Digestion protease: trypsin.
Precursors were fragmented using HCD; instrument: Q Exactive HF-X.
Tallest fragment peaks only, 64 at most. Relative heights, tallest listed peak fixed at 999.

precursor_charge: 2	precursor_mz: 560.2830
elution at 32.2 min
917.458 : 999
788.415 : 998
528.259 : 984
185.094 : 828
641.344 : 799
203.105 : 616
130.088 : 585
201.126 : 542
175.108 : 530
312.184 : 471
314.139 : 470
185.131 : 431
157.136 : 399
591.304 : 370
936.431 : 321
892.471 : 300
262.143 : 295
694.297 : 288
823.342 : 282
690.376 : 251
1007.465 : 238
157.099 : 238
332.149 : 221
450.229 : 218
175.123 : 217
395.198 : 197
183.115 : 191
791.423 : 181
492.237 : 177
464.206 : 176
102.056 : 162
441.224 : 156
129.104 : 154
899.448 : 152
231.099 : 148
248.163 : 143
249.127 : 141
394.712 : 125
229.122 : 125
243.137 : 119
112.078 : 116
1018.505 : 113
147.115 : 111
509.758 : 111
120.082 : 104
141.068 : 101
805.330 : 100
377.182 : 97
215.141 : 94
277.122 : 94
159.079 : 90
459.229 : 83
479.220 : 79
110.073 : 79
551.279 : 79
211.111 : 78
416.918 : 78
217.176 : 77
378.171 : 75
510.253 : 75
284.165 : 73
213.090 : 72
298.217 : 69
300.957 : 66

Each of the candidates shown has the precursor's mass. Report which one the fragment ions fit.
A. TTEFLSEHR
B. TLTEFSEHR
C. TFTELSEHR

It's A: TTEFLSEHR. How many b and y ions does each candidate match? 13 for A, 6 for B and 8 for C.

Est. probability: 99%
Peak identities: 102.056: immonium E | 110.073: immonium H | 120.082: immonium F | 175.108: a2 | 175.123: y1 | 183.115: internal-LS-H2O | 185.094: b2-H2O | 201.126: internal-LS | 203.105: b2 | 213.090: internal-TE-H2O | 231.099: internal-TE | 249.127: internal-EF-CO | 277.122: internal-EF | 312.184: y2 | 314.139: b3-H2O | 332.149: b3 | 378.171: internal-TEF | 394.712: y6^2 | 441.224: y3 | 450.229: y7-H2O^2 | 459.229: y7^2 | 479.220: b4 | 509.758: y8^2 | 510.253: y4-H2O | 528.259: y4 | 551.279: prec-H2O^2 | 641.344: y5 | 788.415: y6 | 899.448: y7-H2O | 917.458: y7 | 1018.505: y8
Looks chimeric with: EVTTVVDETK [z=2] - 147.115: y1 | 229.122: b2 | 248.163: y2 | 492.237: y4 | 591.304: y5 | 690.376: y6 | 791.423: y7 | 892.471: y8